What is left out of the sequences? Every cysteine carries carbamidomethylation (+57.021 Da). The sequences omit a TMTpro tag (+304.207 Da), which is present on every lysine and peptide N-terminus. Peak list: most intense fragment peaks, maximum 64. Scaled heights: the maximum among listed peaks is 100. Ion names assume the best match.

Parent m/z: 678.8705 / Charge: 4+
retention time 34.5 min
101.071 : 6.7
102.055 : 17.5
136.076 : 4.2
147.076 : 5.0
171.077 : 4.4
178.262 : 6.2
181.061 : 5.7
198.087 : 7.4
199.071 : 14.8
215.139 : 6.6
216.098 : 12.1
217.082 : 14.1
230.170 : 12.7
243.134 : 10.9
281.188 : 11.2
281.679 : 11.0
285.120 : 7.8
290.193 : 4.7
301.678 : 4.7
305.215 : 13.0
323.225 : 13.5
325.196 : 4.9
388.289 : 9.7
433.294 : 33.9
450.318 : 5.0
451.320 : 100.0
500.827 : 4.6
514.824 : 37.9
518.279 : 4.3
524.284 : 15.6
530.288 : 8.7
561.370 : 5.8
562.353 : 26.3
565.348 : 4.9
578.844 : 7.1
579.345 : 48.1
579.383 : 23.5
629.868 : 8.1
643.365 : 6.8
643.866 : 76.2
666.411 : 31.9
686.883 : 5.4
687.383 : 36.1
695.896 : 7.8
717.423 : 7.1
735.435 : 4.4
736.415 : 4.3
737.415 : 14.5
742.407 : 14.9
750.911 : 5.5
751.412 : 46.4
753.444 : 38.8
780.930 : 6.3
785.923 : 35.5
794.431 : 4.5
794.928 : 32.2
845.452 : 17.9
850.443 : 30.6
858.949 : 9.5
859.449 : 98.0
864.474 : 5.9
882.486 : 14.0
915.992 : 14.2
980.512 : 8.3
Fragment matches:
m/z 101.071: imm. Q
m/z 102.055: imm. E
m/z 136.076: imm. Y
m/z 198.087: internal SQ-H2O
m/z 199.071: internal ES-H2O
m/z 215.139: internal EL-CO
m/z 216.098: internal SQ
m/z 217.082: internal ES
m/z 243.134: internal EL
m/z 281.679: y2-NH3^2
m/z 290.193: y2^2
m/z 305.215: tag ion
m/z 325.196: y3-NH3^2
m/z 433.294: b2^2
m/z 451.320: y1
m/z 514.824: b3^2
m/z 561.370: y2-H2O
m/z 562.353: y2-NH3
m/z 579.345: b4^2
m/z 579.383: y2
m/z 643.866: b5^2
m/z 666.411: y3
m/z 687.383: b6^2
m/z 735.435: y4-H2O
m/z 736.415: y4-NH3
m/z 742.407: b7-H2O^2
m/z 751.412: b7^2
m/z 753.444: y4
m/z 785.923: b8-H2O^2
m/z 794.928: b8^2
m/z 850.443: b9-H2O^2
m/z 859.449: b9^2
m/z 864.474: y5-H2O
m/z 882.486: y5
m/z 915.992: b10^2
m/z 980.512: b11^2
Potential peptides:
* QKYEESQSELESSQK (0.99)
Monoisotopic mass: 2711.4435 Da
Mass error: +3.4 ppm
Bond coverage: 13 of 14
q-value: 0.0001
Measured neutral mass: 2711.453 Da
Residues whose order the peaks leave open: Q1-K2

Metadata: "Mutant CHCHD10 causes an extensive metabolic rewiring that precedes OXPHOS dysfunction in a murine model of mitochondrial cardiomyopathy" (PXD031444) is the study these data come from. In terms of species, the sample is from Mus musculus. enzyme=trypsin. MS/MS on Orbitrap Fusion Lumos, fragmentation by HCD.